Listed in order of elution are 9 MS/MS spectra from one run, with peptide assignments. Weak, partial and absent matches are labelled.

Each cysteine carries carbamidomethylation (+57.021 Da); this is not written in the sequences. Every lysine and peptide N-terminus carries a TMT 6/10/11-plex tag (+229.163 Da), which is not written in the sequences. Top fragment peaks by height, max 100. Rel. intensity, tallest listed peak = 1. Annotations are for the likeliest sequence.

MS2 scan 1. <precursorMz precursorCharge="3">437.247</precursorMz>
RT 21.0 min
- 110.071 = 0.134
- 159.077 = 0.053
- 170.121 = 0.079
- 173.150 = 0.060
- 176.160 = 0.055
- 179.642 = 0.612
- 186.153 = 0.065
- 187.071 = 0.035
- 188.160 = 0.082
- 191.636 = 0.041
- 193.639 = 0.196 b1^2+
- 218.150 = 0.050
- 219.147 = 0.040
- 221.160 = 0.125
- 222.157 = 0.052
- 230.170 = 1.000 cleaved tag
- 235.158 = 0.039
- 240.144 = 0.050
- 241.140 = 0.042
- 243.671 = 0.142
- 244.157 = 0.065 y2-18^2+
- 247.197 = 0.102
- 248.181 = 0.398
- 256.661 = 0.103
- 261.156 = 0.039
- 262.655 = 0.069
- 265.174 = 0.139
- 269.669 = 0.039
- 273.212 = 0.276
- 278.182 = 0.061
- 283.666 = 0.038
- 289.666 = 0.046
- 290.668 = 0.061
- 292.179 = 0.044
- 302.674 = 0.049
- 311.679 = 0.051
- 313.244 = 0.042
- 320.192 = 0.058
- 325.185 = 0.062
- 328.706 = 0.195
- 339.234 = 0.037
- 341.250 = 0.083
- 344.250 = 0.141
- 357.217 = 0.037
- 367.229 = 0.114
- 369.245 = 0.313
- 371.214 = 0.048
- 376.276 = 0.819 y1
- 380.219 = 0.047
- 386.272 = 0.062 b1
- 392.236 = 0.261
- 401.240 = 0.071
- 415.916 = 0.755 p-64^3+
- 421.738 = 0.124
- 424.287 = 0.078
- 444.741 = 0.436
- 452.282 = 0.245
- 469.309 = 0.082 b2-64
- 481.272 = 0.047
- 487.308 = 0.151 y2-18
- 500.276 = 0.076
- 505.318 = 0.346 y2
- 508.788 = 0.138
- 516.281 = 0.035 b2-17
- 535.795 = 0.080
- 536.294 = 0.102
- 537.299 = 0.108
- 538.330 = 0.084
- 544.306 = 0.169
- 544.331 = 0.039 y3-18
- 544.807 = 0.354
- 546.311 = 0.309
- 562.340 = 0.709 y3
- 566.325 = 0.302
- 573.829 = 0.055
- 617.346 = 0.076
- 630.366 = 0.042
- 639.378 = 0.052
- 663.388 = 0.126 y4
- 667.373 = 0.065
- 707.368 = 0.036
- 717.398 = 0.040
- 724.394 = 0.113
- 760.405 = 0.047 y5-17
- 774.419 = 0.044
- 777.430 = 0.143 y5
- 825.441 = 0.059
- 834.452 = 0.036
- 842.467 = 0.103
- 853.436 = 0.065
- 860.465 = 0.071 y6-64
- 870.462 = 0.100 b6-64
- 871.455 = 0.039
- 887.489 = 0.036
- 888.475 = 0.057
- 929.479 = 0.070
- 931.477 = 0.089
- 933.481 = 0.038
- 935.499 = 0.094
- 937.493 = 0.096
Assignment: RM(+15.99)NTGEK, 99%
Mods: oxidation on M2; Theoretical neutral mass: 1308.7226 Da; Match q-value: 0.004

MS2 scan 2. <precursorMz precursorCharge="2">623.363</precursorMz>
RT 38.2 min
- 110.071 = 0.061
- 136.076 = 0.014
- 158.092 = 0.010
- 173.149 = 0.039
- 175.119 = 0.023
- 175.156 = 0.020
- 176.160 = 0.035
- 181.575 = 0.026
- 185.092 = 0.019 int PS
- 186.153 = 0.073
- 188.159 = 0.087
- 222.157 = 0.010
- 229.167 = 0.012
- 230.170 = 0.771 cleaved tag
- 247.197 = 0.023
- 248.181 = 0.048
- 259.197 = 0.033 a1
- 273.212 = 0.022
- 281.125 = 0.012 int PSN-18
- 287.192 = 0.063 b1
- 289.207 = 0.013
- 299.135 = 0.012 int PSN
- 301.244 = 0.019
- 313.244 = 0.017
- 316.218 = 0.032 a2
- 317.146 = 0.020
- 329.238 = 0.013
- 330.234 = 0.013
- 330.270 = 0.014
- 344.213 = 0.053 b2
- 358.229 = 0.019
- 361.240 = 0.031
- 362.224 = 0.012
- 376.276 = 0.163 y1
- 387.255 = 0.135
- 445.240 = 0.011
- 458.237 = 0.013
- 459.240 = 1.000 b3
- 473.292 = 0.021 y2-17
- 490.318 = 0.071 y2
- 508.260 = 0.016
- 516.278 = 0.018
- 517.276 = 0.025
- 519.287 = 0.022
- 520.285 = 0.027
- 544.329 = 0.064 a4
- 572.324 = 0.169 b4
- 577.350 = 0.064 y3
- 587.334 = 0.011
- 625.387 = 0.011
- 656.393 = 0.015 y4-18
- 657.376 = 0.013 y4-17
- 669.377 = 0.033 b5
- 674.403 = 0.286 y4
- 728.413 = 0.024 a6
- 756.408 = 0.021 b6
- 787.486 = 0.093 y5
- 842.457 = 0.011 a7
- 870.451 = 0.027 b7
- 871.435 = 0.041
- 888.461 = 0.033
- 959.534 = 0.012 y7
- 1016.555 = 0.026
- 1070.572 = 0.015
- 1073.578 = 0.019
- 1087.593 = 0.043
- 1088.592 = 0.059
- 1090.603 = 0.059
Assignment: GGDLPSNK, 99%
Mods: only the fixed ones; Theoretical neutral mass: 1244.7130 Da; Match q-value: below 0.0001

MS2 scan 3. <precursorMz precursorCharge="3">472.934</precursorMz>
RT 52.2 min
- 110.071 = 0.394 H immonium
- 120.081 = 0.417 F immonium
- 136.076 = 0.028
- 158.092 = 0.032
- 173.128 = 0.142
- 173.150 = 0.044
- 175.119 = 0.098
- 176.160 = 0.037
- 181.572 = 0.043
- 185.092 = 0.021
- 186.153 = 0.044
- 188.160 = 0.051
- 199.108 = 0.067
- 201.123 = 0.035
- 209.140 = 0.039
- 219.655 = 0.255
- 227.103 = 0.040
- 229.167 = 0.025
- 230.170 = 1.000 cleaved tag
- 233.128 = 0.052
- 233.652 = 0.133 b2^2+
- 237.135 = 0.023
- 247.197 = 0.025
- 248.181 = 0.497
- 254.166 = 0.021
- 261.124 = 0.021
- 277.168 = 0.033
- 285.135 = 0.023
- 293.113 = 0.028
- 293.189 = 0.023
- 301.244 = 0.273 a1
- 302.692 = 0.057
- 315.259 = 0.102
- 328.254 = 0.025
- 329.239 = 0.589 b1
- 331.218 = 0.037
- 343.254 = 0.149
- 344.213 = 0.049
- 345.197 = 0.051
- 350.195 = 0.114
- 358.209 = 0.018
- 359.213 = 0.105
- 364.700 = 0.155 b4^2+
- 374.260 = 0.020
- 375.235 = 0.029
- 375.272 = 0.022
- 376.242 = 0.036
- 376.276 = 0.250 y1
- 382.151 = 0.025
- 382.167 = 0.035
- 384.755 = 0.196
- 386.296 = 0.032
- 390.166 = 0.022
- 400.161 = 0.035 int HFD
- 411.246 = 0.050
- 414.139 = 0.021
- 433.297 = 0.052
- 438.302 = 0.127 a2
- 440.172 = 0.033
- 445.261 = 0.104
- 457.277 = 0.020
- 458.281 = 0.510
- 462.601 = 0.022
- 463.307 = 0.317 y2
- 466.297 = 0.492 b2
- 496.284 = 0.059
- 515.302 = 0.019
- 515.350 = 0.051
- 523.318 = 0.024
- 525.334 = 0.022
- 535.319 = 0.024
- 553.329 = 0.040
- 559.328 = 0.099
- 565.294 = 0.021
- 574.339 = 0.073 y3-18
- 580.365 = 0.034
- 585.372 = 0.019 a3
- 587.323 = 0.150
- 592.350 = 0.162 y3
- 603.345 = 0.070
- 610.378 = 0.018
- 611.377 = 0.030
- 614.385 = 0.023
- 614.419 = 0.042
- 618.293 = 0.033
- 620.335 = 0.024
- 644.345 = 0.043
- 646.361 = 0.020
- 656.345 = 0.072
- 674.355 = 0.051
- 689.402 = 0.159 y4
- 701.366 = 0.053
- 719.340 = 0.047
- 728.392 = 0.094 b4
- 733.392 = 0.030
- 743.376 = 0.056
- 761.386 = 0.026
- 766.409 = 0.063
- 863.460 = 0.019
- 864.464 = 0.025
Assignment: VHFDPESK, 99%
Mods: only the fixed ones; Theoretical neutral mass: 1415.7815 Da; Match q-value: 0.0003
Likely co-fragmented peptide: VHSPYEVSIR [z=3] - 175.12 -> y1, 375.24 -> y3, 553.33 -> b3, 603.35 -> y5, 766.41 -> y6, 863.46 -> y7

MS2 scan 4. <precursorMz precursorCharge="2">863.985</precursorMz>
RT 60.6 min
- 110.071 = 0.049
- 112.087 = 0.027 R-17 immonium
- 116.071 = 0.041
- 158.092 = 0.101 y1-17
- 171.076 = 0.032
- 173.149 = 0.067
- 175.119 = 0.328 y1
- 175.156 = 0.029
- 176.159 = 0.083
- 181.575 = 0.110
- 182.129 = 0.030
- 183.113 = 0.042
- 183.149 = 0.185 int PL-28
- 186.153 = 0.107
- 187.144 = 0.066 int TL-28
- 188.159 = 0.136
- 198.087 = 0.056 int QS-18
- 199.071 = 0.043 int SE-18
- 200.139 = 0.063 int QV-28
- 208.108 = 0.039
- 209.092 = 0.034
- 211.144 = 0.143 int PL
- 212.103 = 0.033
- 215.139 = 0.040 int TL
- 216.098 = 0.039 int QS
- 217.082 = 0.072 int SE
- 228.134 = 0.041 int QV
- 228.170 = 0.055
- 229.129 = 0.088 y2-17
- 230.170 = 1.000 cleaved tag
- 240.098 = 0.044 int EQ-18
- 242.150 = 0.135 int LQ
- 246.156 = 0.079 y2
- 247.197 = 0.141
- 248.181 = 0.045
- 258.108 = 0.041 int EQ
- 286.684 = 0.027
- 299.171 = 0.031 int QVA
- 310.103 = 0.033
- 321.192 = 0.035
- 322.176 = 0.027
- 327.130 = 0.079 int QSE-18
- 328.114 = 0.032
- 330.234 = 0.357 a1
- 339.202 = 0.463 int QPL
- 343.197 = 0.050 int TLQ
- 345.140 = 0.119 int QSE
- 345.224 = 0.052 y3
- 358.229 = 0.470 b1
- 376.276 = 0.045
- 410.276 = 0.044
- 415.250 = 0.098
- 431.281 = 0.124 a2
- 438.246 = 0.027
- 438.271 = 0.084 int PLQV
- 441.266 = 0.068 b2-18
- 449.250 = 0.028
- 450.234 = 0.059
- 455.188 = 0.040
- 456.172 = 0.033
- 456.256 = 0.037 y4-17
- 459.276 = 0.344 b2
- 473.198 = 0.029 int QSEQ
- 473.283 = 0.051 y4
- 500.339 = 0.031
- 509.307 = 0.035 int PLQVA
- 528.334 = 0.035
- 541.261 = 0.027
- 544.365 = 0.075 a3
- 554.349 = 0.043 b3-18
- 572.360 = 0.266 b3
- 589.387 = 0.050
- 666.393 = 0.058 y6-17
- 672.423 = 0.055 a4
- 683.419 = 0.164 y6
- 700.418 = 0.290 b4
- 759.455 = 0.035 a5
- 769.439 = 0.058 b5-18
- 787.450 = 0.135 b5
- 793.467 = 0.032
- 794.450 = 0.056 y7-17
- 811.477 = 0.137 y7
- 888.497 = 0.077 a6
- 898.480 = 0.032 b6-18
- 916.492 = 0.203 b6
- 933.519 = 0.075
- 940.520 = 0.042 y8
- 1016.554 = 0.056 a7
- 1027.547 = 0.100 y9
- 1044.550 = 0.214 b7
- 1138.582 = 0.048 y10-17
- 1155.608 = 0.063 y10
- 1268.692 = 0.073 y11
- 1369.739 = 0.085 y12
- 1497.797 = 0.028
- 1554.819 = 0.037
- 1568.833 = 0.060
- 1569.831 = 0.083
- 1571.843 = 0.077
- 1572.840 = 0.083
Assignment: QTLQSEQPLQVAR, 99%
Mods: only the fixed ones; Theoretical neutral mass: 1725.9576 Da; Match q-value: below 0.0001

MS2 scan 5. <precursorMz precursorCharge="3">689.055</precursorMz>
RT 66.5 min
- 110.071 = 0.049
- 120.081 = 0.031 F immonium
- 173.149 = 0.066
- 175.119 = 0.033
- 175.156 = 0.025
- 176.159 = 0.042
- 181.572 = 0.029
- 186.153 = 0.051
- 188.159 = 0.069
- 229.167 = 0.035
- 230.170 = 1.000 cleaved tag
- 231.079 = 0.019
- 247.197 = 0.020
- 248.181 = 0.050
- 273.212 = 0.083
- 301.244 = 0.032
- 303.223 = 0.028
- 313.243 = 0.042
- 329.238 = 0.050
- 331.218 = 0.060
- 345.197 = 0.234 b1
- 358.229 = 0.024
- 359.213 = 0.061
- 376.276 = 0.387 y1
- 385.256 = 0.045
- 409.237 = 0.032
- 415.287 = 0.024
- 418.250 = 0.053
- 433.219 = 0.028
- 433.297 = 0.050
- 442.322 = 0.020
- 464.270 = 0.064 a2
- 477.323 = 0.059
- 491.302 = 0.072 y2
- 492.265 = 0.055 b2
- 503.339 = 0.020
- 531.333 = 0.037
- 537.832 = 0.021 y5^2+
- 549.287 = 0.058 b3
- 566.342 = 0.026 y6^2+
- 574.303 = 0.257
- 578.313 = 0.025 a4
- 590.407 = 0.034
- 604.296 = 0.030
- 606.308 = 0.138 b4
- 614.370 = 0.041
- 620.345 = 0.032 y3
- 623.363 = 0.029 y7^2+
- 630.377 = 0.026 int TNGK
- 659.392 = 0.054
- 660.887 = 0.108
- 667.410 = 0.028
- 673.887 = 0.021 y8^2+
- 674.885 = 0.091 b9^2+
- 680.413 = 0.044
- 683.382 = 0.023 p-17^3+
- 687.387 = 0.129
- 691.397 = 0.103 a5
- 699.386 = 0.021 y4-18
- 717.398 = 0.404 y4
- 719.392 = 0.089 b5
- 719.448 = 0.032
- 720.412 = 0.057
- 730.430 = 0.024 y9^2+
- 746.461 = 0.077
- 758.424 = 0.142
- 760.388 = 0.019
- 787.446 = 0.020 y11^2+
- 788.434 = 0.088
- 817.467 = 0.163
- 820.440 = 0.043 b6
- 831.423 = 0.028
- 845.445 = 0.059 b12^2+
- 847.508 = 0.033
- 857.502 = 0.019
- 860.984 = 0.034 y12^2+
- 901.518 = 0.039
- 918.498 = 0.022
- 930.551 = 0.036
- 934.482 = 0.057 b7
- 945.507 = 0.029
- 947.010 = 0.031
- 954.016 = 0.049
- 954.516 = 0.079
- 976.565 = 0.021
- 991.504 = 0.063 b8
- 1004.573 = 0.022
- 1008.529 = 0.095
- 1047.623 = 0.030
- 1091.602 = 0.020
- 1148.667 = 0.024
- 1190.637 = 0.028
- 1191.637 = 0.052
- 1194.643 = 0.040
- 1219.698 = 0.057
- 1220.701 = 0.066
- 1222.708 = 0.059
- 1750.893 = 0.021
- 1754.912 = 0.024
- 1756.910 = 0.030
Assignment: DFGGITNGKPEDK, 99%
Mods: only the fixed ones; Theoretical neutral mass: 2064.1460 Da; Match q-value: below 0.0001
Likely co-fragmented peptide: AASDIAM(+15.99)TELPPTHPIR [z=3] - 175.12 -> y1, 385.26 -> y3, 574.30 -> b4, 687.39 -> b5, 720.41 -> y6, 758.42 -> b6, 817.47 -> y7, 930.55 -> y8

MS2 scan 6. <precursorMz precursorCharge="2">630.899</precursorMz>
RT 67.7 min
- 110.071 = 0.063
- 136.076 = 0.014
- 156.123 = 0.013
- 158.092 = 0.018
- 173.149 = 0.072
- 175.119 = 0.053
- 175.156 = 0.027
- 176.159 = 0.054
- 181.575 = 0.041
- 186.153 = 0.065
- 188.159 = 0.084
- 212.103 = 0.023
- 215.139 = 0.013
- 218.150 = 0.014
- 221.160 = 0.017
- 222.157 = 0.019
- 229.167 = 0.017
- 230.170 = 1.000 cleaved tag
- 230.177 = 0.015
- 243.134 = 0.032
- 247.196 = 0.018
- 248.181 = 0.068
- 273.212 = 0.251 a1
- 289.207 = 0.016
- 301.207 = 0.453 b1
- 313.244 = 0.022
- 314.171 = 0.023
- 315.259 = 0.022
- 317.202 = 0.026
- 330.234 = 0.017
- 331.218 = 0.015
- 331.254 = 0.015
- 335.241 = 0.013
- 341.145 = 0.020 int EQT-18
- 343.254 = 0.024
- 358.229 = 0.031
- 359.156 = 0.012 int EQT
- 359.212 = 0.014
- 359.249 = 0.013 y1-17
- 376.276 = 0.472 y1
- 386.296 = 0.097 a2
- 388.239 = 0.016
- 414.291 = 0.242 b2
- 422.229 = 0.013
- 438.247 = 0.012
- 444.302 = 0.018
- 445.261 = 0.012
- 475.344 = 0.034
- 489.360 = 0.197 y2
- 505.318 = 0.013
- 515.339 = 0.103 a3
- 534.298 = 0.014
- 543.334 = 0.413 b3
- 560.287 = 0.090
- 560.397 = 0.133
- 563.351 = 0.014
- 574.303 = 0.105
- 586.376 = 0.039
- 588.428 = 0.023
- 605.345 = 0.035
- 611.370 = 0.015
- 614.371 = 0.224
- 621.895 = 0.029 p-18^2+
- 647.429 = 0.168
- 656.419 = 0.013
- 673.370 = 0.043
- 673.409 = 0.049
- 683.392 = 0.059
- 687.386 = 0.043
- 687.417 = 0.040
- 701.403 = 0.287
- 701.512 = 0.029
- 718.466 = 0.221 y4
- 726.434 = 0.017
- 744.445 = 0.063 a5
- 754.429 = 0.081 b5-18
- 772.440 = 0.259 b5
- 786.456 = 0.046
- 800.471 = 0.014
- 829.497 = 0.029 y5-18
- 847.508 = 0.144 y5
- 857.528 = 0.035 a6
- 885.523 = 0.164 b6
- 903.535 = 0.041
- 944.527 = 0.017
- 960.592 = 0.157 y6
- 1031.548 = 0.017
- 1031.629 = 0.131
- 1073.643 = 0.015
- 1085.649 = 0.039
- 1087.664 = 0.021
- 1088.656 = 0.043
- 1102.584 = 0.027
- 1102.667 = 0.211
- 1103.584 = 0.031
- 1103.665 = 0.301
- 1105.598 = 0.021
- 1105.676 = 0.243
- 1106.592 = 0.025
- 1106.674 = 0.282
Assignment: ALEQTLK, 90%
Mods: only the fixed ones; Theoretical neutral mass: 1259.7855 Da; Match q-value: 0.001
Likely co-fragmented peptide: SAADLISQAR [z=2] - 175.12 -> y1, 388.24 -> b2, 574.30 -> b4, 687.39 -> b5, 687.42 -> y6, 800.47 -> b6

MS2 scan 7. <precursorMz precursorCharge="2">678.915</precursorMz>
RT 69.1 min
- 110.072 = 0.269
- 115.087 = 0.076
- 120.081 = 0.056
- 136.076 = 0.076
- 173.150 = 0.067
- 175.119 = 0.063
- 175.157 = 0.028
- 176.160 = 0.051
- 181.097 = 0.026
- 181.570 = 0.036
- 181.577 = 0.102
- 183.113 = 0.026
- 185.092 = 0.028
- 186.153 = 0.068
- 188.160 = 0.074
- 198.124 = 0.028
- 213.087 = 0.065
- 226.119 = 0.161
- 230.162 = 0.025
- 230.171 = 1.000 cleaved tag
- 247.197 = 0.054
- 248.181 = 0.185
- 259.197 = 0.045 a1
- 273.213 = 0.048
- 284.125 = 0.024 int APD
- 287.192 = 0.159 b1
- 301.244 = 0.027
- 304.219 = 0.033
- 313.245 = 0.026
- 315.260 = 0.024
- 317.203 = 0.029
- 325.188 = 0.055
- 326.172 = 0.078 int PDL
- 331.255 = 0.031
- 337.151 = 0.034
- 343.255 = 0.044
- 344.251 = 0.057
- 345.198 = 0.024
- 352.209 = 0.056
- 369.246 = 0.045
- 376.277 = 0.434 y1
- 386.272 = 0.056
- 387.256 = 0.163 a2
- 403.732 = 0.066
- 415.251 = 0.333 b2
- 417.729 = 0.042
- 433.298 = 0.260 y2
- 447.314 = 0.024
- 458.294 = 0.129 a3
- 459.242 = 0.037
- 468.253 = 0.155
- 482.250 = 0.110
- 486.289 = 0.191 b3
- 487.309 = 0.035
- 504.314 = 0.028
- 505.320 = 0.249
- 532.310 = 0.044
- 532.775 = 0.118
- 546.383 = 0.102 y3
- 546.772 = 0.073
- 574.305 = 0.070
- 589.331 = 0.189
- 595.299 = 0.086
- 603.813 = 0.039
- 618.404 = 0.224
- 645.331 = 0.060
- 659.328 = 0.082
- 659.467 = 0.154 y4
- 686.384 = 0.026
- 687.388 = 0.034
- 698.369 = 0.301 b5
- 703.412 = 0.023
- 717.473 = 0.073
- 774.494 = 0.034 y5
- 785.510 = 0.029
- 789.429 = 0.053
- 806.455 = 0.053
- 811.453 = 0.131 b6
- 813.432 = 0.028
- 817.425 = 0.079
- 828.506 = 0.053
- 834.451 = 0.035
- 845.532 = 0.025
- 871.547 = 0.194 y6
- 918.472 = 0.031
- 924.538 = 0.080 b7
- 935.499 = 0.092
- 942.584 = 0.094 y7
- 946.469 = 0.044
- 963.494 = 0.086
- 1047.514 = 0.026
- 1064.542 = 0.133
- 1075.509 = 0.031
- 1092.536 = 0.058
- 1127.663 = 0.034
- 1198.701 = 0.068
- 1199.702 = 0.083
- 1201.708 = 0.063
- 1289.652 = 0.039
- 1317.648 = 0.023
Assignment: GQAPDLIGK, 99%
Mods: only the fixed ones; Theoretical neutral mass: 1355.8178 Da; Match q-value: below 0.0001
Likely co-fragmented peptide: RYGPMEEPQVIEK [z=3] - 505.32 -> y2, 618.40 -> y3, 703.41 -> b4, 717.47 -> y4, 834.45 -> b5, 845.53 -> y5, 963.49 -> b6, 1092.54 -> b7, 1317.65 -> b9

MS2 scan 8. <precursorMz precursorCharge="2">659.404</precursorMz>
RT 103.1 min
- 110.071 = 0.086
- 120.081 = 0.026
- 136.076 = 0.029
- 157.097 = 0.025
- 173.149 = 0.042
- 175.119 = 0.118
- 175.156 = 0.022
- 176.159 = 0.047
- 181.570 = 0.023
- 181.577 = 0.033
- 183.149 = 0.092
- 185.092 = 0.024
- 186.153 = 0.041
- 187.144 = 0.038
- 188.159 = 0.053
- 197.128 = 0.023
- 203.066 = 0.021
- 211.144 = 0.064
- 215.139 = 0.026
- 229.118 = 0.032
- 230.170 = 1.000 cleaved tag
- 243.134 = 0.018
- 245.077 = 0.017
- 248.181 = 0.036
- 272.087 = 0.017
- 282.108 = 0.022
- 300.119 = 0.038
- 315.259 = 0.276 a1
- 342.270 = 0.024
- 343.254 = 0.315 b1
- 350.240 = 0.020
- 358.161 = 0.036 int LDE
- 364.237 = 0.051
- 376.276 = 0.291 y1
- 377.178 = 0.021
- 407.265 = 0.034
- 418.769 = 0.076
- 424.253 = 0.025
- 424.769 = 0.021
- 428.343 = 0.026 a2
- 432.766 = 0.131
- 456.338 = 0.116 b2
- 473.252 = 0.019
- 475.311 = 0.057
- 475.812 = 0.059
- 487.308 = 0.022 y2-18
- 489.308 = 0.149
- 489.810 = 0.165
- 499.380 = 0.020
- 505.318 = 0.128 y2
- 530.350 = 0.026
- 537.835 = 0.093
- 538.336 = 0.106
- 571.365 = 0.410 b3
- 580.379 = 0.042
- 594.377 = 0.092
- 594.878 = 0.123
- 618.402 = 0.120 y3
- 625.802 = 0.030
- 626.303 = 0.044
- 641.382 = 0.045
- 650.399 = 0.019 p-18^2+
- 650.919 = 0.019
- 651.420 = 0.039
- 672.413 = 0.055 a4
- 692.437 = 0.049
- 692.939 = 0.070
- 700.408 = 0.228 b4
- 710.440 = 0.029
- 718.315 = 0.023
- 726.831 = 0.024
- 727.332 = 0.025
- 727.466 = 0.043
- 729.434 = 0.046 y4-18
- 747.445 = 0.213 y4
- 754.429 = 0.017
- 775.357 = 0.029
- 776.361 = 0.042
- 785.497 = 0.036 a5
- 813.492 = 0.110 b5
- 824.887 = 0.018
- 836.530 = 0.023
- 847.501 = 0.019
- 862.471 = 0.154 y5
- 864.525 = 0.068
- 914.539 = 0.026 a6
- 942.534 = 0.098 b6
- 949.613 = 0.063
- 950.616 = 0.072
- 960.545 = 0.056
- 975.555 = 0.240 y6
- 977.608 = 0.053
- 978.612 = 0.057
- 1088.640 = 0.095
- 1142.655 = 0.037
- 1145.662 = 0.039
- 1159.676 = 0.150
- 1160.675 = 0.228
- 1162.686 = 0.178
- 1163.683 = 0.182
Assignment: ILDELEK, 50% / LLDEIEK, 50%
The sequence fits with Ile and with Leu.
Likely co-fragmented peptide: LRVEHLPLLTIEPPSDSSVELSDRSDR [z=5] - 175.12 -> y1, 377.18 -> y3, 727.47 -> b4, 864.53 -> b5, 977.61 -> b6

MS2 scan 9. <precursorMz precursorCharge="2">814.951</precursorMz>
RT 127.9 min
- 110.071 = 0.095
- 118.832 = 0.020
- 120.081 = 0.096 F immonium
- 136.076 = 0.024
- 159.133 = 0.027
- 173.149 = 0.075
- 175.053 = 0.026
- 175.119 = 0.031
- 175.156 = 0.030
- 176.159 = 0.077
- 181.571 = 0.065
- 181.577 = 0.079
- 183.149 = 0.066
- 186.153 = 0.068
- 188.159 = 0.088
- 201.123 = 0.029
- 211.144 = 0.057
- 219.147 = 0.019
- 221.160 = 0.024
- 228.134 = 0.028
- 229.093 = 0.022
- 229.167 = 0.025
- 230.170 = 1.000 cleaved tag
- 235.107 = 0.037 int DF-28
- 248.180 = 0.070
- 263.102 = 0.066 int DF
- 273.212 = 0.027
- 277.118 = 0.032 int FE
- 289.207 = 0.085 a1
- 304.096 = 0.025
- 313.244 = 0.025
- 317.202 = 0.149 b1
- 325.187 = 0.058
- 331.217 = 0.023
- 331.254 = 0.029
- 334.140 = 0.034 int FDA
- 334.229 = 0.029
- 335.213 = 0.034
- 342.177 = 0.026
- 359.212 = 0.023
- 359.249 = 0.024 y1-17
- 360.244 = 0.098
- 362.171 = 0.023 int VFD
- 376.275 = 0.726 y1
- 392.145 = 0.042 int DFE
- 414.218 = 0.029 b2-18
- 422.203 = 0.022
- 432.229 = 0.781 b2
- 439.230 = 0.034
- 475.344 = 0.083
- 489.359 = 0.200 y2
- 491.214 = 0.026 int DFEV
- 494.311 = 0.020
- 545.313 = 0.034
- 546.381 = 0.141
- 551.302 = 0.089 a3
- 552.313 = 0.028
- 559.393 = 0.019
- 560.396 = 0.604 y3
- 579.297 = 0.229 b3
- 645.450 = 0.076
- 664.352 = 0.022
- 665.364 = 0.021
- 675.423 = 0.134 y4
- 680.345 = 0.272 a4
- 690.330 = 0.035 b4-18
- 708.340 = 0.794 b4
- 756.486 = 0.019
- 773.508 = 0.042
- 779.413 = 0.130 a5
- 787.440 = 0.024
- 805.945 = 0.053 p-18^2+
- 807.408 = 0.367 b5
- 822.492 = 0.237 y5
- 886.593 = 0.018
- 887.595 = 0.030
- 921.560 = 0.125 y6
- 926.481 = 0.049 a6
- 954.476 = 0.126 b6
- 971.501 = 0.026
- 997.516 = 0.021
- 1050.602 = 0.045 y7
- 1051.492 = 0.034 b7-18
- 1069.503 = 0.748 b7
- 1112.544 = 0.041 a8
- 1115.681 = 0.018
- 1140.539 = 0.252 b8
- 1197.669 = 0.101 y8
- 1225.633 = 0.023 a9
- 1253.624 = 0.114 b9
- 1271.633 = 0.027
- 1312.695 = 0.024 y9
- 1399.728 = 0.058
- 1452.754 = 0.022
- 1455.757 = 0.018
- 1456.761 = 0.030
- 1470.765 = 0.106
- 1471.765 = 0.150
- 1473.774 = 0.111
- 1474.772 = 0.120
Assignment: SDFEVFDALK, 99%
Mods: only the fixed ones; Theoretical neutral mass: 1627.8863 Da; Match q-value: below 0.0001

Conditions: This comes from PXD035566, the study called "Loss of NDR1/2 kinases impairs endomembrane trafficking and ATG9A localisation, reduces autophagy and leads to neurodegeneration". Material from Mus musculus was analysed. Experimental condition: strain: C57BL/6J background; material: hippocampus; time: postnatal day 20; extract: total proteome (phospho-enrichment flow-through), high-pH reversed-phase fraction; tmt mix: 5 control and 5 Ndr1/2 double knockout hippocampi; fraction: high-pH fraction 4. The digesting enzyme was trypsin. Precursors were fragmented using HCD; instrument: Orbitrap Eclipse.